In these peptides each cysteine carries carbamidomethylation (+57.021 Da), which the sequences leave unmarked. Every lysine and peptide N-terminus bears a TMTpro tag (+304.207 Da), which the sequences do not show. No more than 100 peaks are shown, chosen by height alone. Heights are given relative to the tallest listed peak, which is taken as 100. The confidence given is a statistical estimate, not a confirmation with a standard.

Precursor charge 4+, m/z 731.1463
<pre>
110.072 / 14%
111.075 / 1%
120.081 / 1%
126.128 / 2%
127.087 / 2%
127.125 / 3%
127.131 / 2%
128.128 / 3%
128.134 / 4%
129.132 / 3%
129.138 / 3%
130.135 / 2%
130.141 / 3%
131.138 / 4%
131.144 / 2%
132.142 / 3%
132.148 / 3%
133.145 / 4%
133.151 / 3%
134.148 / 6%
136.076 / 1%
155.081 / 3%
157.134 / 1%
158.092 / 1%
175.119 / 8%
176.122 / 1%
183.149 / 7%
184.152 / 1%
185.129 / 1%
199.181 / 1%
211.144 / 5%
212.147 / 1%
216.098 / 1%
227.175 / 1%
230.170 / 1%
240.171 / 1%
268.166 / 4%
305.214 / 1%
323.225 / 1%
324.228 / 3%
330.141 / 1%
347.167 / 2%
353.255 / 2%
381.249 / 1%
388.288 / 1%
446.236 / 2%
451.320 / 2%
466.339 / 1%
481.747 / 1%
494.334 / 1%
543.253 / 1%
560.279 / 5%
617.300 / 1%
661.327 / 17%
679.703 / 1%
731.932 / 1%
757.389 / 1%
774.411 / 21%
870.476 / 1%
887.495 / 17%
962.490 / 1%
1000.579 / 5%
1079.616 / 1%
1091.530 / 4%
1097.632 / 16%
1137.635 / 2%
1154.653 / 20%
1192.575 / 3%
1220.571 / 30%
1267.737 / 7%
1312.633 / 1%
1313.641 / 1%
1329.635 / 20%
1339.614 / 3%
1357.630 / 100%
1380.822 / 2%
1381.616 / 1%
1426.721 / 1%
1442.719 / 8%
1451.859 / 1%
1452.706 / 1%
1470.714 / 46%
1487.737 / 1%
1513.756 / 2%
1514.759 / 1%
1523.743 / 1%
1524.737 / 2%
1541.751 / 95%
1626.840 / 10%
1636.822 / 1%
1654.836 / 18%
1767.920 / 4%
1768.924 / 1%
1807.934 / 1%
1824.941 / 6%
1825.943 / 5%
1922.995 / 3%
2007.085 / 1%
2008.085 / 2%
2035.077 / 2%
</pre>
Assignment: ERNEEEEHLAILGPLLLTNVGDR
Reliability: secure, 99%
Modifications: only the fixed ones | Precursor error: -0.6 ppm | From protein: ferroxidase (LOC103061385, A0A9F2R6Z8) | Position in protein: 174-196 | Taxon: Python bivittatus | Observed mass: 2920.556 Da | Order taken from the database: E1-E5, G21-D22
Fragment annotation:
- y1, 175.119
- y3, 347.167
- y4, 446.236
- y5, 560.279
- y6, 661.327
- y7, 774.411
- y8, 887.495
- y9, 1000.579
- y10, 1097.632
- y11, 1154.653
- y12, 1267.737
- y13, 1380.822
- y14, 1451.859
- b5, 962.490
- b5 2+, 481.747
- b6, 1091.530
- b7, 1220.571
- b8, 1357.630
- b9, 1470.714
- b10, 1541.751
- b11, 1654.836
- b12, 1767.920
- b13, 1824.941
- b15, 2035.077
- y1-NH3, 158.092
- y3-NH3, 330.141
- y5-NH3, 543.253
- y7-NH3, 757.389
- y8-NH3, 870.476
- y10-H2O, 1079.616
- y11-NH3, 1137.635
- b8-H2O, 1339.614
- b9-H2O, 1452.706
- b10-H2O, 1523.743
- b10-NH3, 1524.737
- b11-H2O, 1636.822
- a7, 1192.575
- a8, 1329.635
- a9, 1442.719
- a10, 1513.756
- a11, 1626.840
- a15, 2007.085
- internal-GP-CO, 127.087
- internal-GP, 155.081
- internal-LA-CO, 157.134
- internal-PL-CO, 183.149
- internal-LA, 185.129
- internal-IL-CO, 199.181
- internal-PL, 211.144
- internal-TN, 216.098
- internal-IL, 227.175
- internal-LGP, 268.166
- internal-PLL, 324.228
- internal-ILGP, 381.249
- imm H, 110.072
- intact tag, 305.214
- reporter ion, 126.128
- reporter ion, 127.125
- reporter ion, 127.131
- reporter ion, 128.128
- reporter ion, 128.134
- reporter ion, 129.132
- reporter ion, 129.138
- reporter ion, 130.135
- reporter ion, 130.141
- reporter ion, 131.138
- reporter ion, 131.144
- reporter ion, 132.142
- reporter ion, 132.148
- reporter ion, 133.145
- reporter ion, 133.151
- reporter ion, 134.148
- imm H M+1, 111.075
- y1 M+1, 176.122
- internal-PL-CO M+1, 184.152
- internal-PL M+1, 212.147
- a10 M+1, 1514.759
- b12 M+1, 1768.924
- b13 M+1, 1825.943
- a15 M+1, 2008.085

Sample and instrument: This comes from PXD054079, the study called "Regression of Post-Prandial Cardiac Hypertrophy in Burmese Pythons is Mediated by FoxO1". This sample is of Python bivittatus origin. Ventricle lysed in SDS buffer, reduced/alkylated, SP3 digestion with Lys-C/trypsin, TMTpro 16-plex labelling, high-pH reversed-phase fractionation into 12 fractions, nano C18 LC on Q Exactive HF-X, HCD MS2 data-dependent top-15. Experimental condition: material: heart ventricle tissue; mixed: pooled feeding timepoints (TMT multiplex). Proteolytic enzyme: trypsin. Mass spectrometer: Q Exactive HF-X. Charge deconvolution was applied to those fragments whose charge was readable.